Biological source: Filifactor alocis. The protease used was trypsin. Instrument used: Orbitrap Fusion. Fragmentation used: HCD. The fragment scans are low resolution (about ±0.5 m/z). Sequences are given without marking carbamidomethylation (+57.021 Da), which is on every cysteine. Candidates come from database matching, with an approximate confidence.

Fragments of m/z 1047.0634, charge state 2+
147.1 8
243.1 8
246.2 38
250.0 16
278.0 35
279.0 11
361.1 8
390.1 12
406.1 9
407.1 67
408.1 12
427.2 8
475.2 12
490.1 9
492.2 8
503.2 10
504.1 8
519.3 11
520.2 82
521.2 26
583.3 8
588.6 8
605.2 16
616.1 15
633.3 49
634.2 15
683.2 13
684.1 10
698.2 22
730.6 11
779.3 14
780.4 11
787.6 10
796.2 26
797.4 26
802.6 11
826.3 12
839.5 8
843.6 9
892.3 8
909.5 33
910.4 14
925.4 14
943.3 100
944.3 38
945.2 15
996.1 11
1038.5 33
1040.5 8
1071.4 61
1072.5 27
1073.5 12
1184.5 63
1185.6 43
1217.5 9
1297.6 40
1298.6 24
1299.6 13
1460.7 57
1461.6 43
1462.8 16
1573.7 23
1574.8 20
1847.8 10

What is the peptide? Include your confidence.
{"NYELIYILKPNLEEDVK": "99%"}

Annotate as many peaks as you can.
y8 = 943.3; b4 = 520.2; b3 = 407.1; y10 = 1184.5; y9 = 1071.4; y12 = 1460.7; b5 = 633.3; y10 iso1 = 1185.6; y12 iso1 = 1461.6; y11 = 1297.6; y2 = 246.2; y8 iso1 = 944.3; b2 = 278.0; b7 = 909.5; y9 iso1 = 1072.5; b4 iso1 = 521.2; b6 = 796.2; y11 iso1 = 1298.6; y13 = 1573.7; y13 iso1 = 1574.8; a5 = 605.2; a2 = 250.0; b5 iso1 = 634.2; b5-NH3 = 616.1; b7 iso1 = 910.4; b6-NH3 = 779.3; y8-H2O = 925.4; b3-NH3 = 390.1; b3 iso1 = 408.1; b13^2 = 802.6; b15 = 1847.8; b4-NH3 = 503.2; y13^2 = 787.6; y4 = 490.1; y3 = 361.1; b7-NH3 = 892.3; y1 = 147.1; a4 = 492.2

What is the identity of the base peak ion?
That's y8 at m/z 943.3, in other words the last 8 residues (PNLEEDVK), charge 1+.